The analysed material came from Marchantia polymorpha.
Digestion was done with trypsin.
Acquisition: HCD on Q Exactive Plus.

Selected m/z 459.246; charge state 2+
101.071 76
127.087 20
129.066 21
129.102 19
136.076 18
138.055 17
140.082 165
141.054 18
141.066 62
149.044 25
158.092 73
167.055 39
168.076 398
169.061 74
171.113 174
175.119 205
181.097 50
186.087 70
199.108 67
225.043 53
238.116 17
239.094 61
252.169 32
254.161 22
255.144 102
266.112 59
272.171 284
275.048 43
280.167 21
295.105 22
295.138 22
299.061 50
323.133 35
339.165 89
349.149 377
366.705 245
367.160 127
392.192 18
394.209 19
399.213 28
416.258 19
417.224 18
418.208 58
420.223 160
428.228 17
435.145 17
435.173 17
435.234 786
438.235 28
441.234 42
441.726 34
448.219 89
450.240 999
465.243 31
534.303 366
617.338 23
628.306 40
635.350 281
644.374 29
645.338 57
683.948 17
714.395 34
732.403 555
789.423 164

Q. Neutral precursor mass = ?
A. Subtract 1.00728 from the m/z and multiply the result by 2: 916.477 Da.

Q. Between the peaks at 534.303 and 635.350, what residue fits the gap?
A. The interval measures 101.047 and matches threonine (T), residue mass 101.048.

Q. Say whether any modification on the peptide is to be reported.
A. No.

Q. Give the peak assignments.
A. 175.119 -> y1, 272.171 -> y2, 435.234 -> y3, 534.303 -> y4, 635.350 -> y5, 732.403 -> y6, 366.705 -> y6++, 789.423 -> y7, 186.087 -> b2, 254.161 -> y2-H2O, 417.224 -> y3-H2O, 418.208 -> y3-NH3, 617.338 -> y5-H2O, 714.395 -> y6-H2O, 168.076 -> b2-H2O, 169.061 -> b2-NH3, 266.112 -> b3-NH3, 367.160 -> b4-NH3, 465.243 -> b5-H2O, 628.306 -> b6-H2O, 101.071 -> a1, 158.092 -> a2, 255.144 -> a3, 450.240 -> p-H2O++, 171.113 -> int. PT-CO, 181.097 -> int. PT-H2O, 199.108 -> int. PT, 136.076 -> imm(Y)

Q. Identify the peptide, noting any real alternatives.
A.
#1 QGPTVYPR [almost certain, 99%]